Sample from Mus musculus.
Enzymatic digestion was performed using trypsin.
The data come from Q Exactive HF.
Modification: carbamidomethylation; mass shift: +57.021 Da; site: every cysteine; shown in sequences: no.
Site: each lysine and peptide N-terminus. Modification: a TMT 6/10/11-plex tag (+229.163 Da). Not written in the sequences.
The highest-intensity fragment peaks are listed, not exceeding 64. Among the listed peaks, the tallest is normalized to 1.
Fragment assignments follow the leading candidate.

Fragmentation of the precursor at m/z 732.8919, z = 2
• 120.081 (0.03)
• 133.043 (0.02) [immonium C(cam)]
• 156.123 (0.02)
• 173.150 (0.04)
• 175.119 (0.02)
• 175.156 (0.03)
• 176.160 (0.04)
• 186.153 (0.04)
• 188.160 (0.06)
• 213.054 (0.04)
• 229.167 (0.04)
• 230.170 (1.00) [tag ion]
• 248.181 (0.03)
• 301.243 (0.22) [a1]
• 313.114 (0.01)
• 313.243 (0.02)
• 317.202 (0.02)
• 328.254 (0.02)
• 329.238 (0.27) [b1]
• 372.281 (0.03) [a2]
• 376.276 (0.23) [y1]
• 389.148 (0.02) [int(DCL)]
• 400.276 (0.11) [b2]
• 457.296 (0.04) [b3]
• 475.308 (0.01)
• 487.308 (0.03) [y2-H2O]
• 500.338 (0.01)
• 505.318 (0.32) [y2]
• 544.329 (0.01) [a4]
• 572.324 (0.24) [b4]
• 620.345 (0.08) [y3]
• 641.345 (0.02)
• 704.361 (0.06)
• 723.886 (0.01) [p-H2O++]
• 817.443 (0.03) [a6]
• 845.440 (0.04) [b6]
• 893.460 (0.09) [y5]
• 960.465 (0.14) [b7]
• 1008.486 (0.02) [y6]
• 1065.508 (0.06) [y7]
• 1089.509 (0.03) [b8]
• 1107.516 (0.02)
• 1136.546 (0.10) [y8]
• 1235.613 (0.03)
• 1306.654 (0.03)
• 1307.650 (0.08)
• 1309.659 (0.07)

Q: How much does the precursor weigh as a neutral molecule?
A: By the relation M = (m/z − 1.00728) × 2, M is 1463.769 Da.

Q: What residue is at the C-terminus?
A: K, lysine.

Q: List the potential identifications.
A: VAGDCLDEK
Est. probability: 99%

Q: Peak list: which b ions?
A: b1, b2, b3, b4, b6, b7 and b8.

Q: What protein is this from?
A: Leucine-rich repeat-containing protein 59 (Lrrc59, Q922Q8), residues 127 to 135.